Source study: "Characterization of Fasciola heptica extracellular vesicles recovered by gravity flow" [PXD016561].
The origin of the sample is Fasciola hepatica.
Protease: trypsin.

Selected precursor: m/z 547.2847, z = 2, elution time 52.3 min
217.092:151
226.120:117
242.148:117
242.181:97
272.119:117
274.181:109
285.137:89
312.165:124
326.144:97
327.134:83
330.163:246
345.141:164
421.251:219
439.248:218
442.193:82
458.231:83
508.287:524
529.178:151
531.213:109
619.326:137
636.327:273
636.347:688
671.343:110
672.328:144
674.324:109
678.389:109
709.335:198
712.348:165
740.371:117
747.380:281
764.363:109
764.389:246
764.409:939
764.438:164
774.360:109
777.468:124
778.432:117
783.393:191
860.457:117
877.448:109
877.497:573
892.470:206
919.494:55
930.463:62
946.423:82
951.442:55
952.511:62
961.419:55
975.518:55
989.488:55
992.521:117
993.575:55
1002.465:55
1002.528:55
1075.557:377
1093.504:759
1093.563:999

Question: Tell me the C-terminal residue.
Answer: Arginine (R).

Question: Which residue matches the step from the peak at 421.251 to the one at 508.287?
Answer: That is a gap of 87.036, so it matches serine (S) (residue mass 87.032).

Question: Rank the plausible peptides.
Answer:
1) TDIQQSFVR [near certain]

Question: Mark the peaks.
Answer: {"421.251": "y3", "508.287": "y4", "636.347": "y5", "764.409": "y6", "877.497": "y7", "439.248": "y7 2+", "992.521": "y8", "330.163": "b3", "458.231": "b4", "619.326": "y5-NH3", "747.380": "y6-NH3", "860.457": "y7-NH3", "1093.563": "prec"}

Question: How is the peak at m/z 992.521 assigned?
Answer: Peak m/z 992.521 -> y8: the last 8 residues (DIQQSFVR), charge 1+.

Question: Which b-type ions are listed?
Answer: b3 and b4.